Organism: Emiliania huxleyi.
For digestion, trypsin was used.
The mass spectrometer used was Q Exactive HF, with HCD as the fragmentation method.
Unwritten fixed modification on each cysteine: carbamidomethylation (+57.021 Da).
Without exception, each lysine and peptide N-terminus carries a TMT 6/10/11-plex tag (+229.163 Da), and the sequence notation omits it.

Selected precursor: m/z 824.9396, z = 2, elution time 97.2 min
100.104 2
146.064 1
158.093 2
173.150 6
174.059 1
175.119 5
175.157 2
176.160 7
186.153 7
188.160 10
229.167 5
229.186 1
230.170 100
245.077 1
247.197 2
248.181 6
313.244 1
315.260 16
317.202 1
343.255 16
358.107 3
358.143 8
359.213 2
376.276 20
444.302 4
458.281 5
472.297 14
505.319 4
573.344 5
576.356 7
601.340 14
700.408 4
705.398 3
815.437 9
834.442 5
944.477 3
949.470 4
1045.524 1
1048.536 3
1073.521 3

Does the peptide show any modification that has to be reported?
No reportable modification.

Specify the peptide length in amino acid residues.
Residues: 10.

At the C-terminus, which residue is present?
Lysine, K.

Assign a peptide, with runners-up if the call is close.
IEEVDEEAEK
Certainty: 99%

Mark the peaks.
230.170 intact tag, 245.077 int DE, 315.260 a1, 343.255 b1, 376.276 y1, 444.302 a2, 472.297 b2, 505.319 y2, 573.344 a3, 576.356 y3, 601.340 b3, 700.408 b4, 705.398 y4, 815.437 b5, 834.442 y5, 944.477 b6, 949.470 y6, 1045.524 a7, 1048.536 y7, 1073.521 b7

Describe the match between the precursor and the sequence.
The calculated value is m/z 824.9377, and the resulting error is +2.3 ppm.